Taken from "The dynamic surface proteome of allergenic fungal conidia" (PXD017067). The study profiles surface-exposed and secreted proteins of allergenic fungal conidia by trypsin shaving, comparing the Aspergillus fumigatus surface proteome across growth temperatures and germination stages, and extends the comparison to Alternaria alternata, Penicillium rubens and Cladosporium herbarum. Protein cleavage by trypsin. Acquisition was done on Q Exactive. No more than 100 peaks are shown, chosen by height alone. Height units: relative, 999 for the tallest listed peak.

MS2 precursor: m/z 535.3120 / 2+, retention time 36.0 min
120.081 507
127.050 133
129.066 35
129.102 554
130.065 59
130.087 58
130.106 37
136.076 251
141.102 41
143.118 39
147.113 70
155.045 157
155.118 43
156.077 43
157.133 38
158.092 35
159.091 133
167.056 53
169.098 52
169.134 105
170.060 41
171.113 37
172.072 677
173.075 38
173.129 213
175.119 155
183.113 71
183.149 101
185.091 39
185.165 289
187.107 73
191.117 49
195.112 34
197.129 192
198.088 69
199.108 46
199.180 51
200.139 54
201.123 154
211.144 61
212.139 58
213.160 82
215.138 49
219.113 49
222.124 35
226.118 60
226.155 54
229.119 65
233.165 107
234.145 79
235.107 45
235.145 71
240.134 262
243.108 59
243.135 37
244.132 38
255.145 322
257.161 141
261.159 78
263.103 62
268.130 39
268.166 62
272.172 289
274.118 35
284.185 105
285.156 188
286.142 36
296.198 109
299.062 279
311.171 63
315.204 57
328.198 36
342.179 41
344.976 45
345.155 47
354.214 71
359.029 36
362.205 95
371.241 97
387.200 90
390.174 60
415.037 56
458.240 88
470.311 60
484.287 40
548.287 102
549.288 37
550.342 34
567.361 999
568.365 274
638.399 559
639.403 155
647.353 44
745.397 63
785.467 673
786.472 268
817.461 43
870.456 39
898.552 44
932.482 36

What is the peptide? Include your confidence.
GNIFAPVVPR, 99%

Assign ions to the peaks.
- 120.081: imm(F)
- 141.102: int(AP-CO)
- 155.045: b2-NH3+
- 158.092: y1-NH3+
- 169.098: int(AP)
- 169.134: int(PV-CO)
- 172.072: b2+
- 173.075: b2+ M+1
- 175.119: y1+
- 191.117: int(FA-CO)
- 197.129: int(PV)
- 219.113: int(FA)
- 233.165: int(IF-CO)
- 255.145: y2-NH3+
- 257.161: a3+
- 261.159: int(IF)
- 268.130: b3-NH3+
- 268.166: int(APV)
- 272.172: y2+
- 284.185: y5++
- 285.156: b3+
- 296.198: int(PVV)
- 354.214: y3-NH3+
- 371.241: y3+
- 470.311: y4+
- 567.361: y5+
- 568.365: y5+ M+1
- 638.399: y6+
- 639.403: y6+ M+1
- 785.467: y7+
- 786.472: y7+ M+1
- 898.552: y8+